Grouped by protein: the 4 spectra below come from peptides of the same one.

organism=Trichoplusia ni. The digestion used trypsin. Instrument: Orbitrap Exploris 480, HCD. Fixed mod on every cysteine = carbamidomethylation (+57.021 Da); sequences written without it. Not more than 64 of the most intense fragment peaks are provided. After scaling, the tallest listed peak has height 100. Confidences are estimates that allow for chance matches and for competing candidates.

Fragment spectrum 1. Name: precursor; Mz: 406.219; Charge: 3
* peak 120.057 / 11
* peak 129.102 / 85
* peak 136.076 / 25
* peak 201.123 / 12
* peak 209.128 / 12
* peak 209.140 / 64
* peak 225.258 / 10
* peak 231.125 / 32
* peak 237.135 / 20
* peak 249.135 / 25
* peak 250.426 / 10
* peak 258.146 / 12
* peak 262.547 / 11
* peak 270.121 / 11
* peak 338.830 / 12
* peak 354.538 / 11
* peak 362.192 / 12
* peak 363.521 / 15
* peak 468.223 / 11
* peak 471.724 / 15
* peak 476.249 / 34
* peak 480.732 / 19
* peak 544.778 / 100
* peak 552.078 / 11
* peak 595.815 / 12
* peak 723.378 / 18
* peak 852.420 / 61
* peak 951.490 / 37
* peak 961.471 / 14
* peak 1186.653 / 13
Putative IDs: {"KHVEYREQK": "99%"}
Peak identities:
544.778  y8²⁺
129.102  y1-H2O
209.140  int(HV-CO)
852.420  y6
951.490  y7
476.249  y7²⁺
136.076  immonium Y
249.135  b2-NH3
237.135  int(HV)
723.378  y5
363.521  y8³⁺
362.192  y5²⁺
258.146  y2-NH3

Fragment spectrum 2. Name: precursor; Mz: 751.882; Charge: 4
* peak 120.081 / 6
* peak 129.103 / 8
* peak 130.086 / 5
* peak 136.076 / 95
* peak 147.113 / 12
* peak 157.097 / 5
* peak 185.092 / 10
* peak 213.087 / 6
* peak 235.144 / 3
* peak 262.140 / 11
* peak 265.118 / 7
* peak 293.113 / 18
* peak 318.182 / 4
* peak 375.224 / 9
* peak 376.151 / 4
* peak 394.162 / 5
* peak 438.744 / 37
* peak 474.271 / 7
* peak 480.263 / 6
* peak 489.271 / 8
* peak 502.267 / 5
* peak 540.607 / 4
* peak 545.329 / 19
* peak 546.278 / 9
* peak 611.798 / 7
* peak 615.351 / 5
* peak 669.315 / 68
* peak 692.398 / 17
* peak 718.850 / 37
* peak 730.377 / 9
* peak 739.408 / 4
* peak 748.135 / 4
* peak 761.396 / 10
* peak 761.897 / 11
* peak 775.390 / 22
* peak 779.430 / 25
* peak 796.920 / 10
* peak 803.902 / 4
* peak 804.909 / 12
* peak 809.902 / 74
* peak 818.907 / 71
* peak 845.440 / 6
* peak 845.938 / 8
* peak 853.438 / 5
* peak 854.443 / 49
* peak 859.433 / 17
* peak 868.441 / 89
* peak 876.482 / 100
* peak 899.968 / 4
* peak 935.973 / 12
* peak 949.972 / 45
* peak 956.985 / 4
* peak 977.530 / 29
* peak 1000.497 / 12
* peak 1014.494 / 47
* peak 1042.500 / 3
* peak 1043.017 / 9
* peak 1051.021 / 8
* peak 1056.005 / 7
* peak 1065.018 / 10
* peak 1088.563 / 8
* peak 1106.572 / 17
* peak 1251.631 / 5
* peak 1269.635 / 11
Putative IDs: {"DDRYFARLGQDVLSVYETPSFGLLDK": "99%"}
Peak identities:
876.482  y8
136.076  immonium Y
868.441  b15²⁺
809.902  b14-H2O²⁺
818.907  b14²⁺
669.315  b11²⁺
1014.494  b17²⁺
949.972  b16²⁺
718.850  b12²⁺
438.744  y8²⁺
977.530  y9
779.430  y7
775.390  b13²⁺
545.329  y5
293.113  int(YE)
692.398  y6
1106.572  y10
859.433  b15-H2O²⁺
147.113  y1
1269.635  y11
262.140  y2
185.092  int(PS)
1065.018  b18²⁺
375.224  y3
546.278  b14³⁺
489.271  y9²⁺
1088.563  y10-H2O
129.103  y1-H2O
611.798  b10²⁺
265.118  int(YE-CO)
1056.005  b18-H2O²⁺
480.263  y9-H2O²⁺
120.081  immonium F
1251.631  y11-H2O
157.097  int(PS-CO)
502.267  int(PSFGL)
615.351  int(PSFGLL)
130.086  y1-NH3
394.162  int(YET)
318.182  int(FGL)
376.151  int(YET-H2O)

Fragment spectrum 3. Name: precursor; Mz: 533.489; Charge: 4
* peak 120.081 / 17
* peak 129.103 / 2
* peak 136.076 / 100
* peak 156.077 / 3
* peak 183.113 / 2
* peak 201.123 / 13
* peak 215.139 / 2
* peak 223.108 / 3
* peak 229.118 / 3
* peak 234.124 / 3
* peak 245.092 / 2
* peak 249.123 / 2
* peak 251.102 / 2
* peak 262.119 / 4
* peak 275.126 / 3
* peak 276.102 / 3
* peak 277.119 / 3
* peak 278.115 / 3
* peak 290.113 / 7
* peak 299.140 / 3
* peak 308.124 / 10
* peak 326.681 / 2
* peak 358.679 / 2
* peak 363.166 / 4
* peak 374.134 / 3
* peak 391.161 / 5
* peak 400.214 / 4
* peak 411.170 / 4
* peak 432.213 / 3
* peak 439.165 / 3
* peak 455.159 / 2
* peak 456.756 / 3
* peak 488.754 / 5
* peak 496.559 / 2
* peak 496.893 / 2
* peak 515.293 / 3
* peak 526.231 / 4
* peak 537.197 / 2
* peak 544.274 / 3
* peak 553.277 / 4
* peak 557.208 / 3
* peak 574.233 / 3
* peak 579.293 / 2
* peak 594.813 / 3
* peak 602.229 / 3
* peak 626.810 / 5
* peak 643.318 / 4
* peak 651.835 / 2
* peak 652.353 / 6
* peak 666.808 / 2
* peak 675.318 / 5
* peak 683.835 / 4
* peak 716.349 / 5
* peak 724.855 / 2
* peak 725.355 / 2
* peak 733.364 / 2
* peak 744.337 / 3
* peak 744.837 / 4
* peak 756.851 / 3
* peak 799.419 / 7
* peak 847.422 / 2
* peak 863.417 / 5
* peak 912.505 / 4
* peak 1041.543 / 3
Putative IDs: {"YSGMYYNFEIFHM[+15.9949]REK": "99%"}
Peak identities:
136.076  immonium Y
120.081  immonium F
308.124  b3
799.419  y6-CH4SO
290.113  b3-H2O
652.353  y5-CH4SO
675.318  y10-NH3²⁺
488.754  y7²⁺
716.349  y5
391.161  int(NFE)
626.810  y9²⁺
863.417  y6
683.835  y10²⁺
400.214  y6-CH4SO²⁺
553.277  y8²⁺
262.119  int(NF)
411.170  a4
912.505  y7-CH4SO
234.124  int(NF-CO)
277.119  int(FE)
276.102  int(SGM)
439.165  b4
594.813  y9-CH4SO²⁺
456.756  y7-CH4SO²⁺
515.293  y4-CH4SO
756.851  y11-NH3²⁺
574.233  a5
223.108  a2
278.115  int(YN)
432.213  y6²⁺
544.274  y8-H2O²⁺
1041.543  y8-CH4SO
602.229  b5
651.835  y10-CH4SO²⁺
579.293  y4
249.123  int(FE-CO)
326.681  y5-CH4SO²⁺
358.679  y5²⁺
129.103  y1-H2O
251.102  b2

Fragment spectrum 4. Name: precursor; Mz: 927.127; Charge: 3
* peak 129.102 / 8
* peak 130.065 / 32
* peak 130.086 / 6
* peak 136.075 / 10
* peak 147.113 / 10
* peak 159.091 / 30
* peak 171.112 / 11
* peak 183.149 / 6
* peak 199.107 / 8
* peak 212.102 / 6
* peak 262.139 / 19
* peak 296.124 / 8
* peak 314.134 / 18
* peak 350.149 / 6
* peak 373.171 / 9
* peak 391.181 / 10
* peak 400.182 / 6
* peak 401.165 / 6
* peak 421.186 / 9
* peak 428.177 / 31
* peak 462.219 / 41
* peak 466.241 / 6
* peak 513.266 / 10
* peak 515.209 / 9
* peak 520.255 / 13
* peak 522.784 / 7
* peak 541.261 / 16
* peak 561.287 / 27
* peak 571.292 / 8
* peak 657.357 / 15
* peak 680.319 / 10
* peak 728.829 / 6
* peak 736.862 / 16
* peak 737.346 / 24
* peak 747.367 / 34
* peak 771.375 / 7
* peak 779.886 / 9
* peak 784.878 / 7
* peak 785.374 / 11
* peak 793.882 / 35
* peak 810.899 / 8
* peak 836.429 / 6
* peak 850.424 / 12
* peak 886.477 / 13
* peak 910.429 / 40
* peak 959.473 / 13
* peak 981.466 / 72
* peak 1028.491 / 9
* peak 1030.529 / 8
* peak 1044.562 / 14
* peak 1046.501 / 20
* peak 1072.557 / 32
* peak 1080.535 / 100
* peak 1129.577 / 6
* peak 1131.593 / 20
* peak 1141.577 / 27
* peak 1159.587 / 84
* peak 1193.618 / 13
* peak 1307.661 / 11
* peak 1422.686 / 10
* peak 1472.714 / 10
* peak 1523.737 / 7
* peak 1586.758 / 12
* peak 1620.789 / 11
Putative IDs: {"IPGIRDFSWSPTDNIVAYWVAEDK": "99%"}
Peak identities:
1080.535  y9
1159.587  b10
981.466  y8
462.219  y4
910.429  y7
793.882  b14²⁺
747.367  y6
1072.557  b9
428.177  int(PTDN)
159.091  immonium W
561.287  y5
1141.577  b10-H2O
1131.593  a10
262.139  y2
314.134  int(PTD)
736.862  b13²⁺
541.261  int(PTDNI)
1044.562  a9
520.255  int(VAYW)
886.477  b8
1193.618  y10
1586.758  b14
850.424  b15²⁺
1307.661  y11
1620.789  y14
171.112  int(GI)
785.374  b14-NH3²⁺
1472.714  b13
391.181  y3
147.113  y1
1422.686  y12
136.075  immonium Y
421.186  int(FSW)
373.171  y3-H2O
199.107  int(PT)
129.102  y1-H2O
810.899  y14²⁺
296.124  int(PTD-H2O)
571.292  b10-H2O²⁺
1523.737  y13
784.878  b14-H2O²⁺
350.149  int(YW)
401.165  int(SPTD)
130.086  y1-NH3
183.149  a2

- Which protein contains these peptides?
  Eukaryotic translation initiation factor 3 subunit B (LOC113494682, A0A7E5VL21).

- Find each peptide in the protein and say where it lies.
  DDRYFARLGQDVLSVYETPSFGLLDK (311-336), IPGIRDFSWSPTDNIVAYWVAEDK (341-364), YSGMYYNFEIFHMREK (422-437), KHVEYREQK (641-649).

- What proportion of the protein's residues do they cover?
  Covered: 75 of 696 residues = 11%.